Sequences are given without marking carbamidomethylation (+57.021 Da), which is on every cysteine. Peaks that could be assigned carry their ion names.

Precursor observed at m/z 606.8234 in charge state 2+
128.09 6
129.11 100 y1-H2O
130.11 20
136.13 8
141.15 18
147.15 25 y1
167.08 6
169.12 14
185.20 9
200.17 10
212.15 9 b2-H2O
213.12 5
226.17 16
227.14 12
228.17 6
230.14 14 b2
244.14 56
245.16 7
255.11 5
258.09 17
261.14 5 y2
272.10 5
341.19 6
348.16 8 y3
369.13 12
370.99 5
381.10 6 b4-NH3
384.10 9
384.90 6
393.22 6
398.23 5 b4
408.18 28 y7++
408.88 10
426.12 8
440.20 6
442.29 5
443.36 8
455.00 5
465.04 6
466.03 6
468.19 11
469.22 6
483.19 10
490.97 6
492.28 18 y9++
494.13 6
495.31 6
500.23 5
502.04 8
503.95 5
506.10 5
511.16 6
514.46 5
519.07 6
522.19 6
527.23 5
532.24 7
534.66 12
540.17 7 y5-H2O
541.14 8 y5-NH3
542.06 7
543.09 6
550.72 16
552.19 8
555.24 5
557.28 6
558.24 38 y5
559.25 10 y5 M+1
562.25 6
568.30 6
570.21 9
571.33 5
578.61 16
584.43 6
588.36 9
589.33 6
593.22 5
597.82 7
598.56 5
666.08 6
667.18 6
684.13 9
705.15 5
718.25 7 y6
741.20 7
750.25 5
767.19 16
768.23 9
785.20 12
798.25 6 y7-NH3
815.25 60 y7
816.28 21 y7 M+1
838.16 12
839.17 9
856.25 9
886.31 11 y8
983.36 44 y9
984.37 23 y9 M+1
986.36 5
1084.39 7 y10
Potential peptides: {"KTPAPCPLSNK": "very strong, 99%"}
Molecular formula: C52H89N15O16S | Calculated mass: 1211.6332 Da | Error: -0.8 ppm | Intensity explained: 40% | Cleavages seen: 9 of 10 | Order taken from the database: P7-L8

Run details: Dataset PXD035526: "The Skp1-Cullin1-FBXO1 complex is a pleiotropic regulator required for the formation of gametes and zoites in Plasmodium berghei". Origin (species): Plasmodium berghei anka. Recorded for this sample: strain: ANKA; extract: anti-HA co-immunoprecipitation. Fragment m/z values are accurate only to about 0.5.